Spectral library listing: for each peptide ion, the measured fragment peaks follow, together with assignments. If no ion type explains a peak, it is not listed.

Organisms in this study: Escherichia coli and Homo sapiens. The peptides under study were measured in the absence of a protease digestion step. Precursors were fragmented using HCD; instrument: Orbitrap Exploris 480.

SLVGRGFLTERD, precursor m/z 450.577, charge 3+
575.3044  100 <y10(2+)>
173.1285  72 <a2>
525.7697  22 <y9(2+)>
120.0808  18 <imm(F)>
201.1234  14 <b2>
520.2343  7 <y4>
837.4077  6 <y7>
566.3021  5 <y10-18(2+)>
631.8467  5 <y11(2+)>
633.3235  4 <y5>
566.7891  4 <y10-17(2+)>
1033.5061  3 <y9-17>
134.0450  3 <y1>
290.1456  3 <y2>
717.4092  2 <b7>
273.1191  2 <y2-17>
419.1855  2 <y3>
Chance of being right: 0.99

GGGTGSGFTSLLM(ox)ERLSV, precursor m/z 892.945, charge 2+
1164.6310  100 <y10>
120.0811  87 <imm(F)>
863.4680  83 <y7>
1063.5845  83 <y9>
750.3840  69 <y6>
1100.6339  54 <y10-64>
1368.7233  53 <y12>
173.1289  48 <int. SL-28>
999.5867  42 <y9-64>
399.1624  41 <b6-18>
976.5536  41 <y8>
201.1239  39 <int. SL>
799.4705  36 <y7-64>
1304.7185  33 <y12-64>
603.3502  32 <y5>
603.2515  30 <b8-18>
1311.6996  29 <y11>
456.1830  26 <b7-18>
474.3048  26 <y4>
312.1300  24 <b5-18>
1512.7729  22 <y14>
1455.7543  22 <y13>
1247.6985  21 <y11-64>
912.5507  20 <y8-64>
159.0767  19 <int. GT>
273.1193  18 <b4>
216.0983  17 <int. GGT>
255.1093  16 <b4-18>
198.0882  16 <int. GGT-18>
1448.7719  14 <y14-64>
131.0817  14 <int. GT-28>
1391.7504  14 <y13-64>
172.0719  14 <b3>
Chance of being right: 0.99

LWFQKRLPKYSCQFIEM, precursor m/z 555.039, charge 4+
150.0584  100 <y1>
120.0809  88 <imm(F)>
913.4837  64 <b14(2+)>
839.9481  54 <b13(2+)>
261.0906  39 <y2-18>
300.1704  28 <b2>
136.0758  23 <imm(Y)>
272.1764  20 <a2>
904.9724  16 <b14-17(2+)>
159.0921  11 <imm(W)>
972.5781  9 <b7>
904.4696  8 <b14-18(2+)>
775.9200  8 <b12(2+)>
215.1387  7 <int. IE-28>
243.1339  7 <int. IE>
970.0199  6 <b15(2+)>
Chance of being right: 0.99

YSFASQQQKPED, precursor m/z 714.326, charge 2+
120.0809  100 <imm(F)>
136.0758  70 <imm(Y)>
360.1406  70 <y3>
959.4427  57 <y8>
380.1607  52 <b3-18>
1030.4832  39 <y9>
488.2351  39 <y4>
223.1076  35 <a2>
251.1028  31 <b2>
227.1027  25 <int. PE>
1177.5497  20 <y10>
727.3250  18 <y6-17>
257.1252  18 <int. QQ>
398.1713  16 <b3>
855.3845  16 <y7-17>
233.0926  15 <b2-18>
216.0981  15 <int. SQ>
219.1134  13 <int. FA>
470.2231  13 <y4-18>
744.3487  13 <y6>
1264.5793  12 <y11>
257.1615  12 <int. QK>
191.1180  12 <int. FA-28>
472.2164  12 <int. SQQQ>
235.1078  12 <int. SF>
616.2908  11 <y5>
207.1132  11 <int. SF-28>
306.1444  11 <int. SFA>
872.4150  11 <y7>
199.1078  10 <int. PE-28>
344.1571  9 <int. SQQ>
726.3431  9 <y6-18>
599.2661  9 <y5-17>
1013.4462  9 <y9-17>
Chance of being right: 0.99